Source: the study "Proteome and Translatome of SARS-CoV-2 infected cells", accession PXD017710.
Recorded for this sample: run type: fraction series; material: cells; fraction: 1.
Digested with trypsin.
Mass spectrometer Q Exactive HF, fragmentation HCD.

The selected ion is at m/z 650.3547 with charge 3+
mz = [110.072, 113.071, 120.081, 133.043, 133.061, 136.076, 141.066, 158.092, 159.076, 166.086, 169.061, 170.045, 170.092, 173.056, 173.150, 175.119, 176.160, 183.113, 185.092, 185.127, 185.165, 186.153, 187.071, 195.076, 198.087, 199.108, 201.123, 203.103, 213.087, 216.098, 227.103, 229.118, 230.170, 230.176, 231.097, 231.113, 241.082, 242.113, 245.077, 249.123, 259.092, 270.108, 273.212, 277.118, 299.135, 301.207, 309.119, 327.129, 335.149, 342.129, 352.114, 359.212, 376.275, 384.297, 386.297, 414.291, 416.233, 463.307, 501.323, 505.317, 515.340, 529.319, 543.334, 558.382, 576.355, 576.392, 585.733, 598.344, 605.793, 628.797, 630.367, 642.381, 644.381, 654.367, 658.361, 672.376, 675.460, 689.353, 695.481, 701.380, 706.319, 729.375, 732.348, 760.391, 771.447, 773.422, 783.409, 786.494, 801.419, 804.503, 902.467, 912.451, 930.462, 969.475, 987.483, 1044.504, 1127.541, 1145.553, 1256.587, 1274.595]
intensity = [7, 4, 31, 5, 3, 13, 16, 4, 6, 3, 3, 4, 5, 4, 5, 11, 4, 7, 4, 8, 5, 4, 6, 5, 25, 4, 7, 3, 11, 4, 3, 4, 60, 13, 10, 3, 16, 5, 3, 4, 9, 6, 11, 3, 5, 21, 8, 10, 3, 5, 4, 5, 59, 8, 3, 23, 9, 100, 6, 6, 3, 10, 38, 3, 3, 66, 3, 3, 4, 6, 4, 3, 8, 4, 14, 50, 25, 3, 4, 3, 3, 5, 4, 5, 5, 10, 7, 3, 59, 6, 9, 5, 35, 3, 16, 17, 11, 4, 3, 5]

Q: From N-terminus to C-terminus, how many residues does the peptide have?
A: 14 amino acid residues.

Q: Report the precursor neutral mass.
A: 1948.042 Da [(m/z − 1.00728) × 3].

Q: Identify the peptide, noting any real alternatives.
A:
#1 (+229.16)-ALEEEEGGTEVLSK(+229.16)	firm, 99%

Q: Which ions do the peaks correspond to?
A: 141.066: internal GT-H2O; 159.076: internal GT; 169.061: internal EG-H2O; 183.113: internal LS-H2O; 187.071: internal EG; 198.087: internal GGT-H2O; 201.123: internal LS; 203.103: internal TE-CO; 213.087: internal TE-H2O; 216.098: internal GGT; 229.118: internal EV; 230.170: whole tag; 231.097: internal TE; 241.082: internal EE-H2O; 259.092: internal EE; 273.212: a1; 301.207: b1; 376.275: y1; 386.297: a2; 414.291: b2; 463.307: y2; 515.340: a3; 543.334: b3; 558.382: y3-H2O; 576.392: y3; 644.381: a4; 654.367: b4-H2O; 672.376: b4; 675.460: y4; 773.422: a5; 783.409: b5-H2O; 786.494: y5-H2O; 801.419: b5; 804.503: y5; 902.467: a6; 912.451: b6-H2O; 930.462: b6; 969.475: b7-H2O; 987.483: b7; 1044.504: b8; 1127.541: b9-H2O; 1145.553: b9; 1256.587: b10-H2O; 1274.595: b10

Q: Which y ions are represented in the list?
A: y1, y2, y3, y4 and y5.

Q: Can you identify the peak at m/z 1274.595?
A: Identity of m/z 1274.595: b10 - the first 10 residues (ALEEEEGGTE), charge 1+.

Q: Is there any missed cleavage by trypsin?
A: The peptide contains none.

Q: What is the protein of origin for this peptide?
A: tRNA-dihydrouridine(16/17) synthase [NAD(P)(+)]-like (DUS1L, Q6P1R4), residues 357 to 370.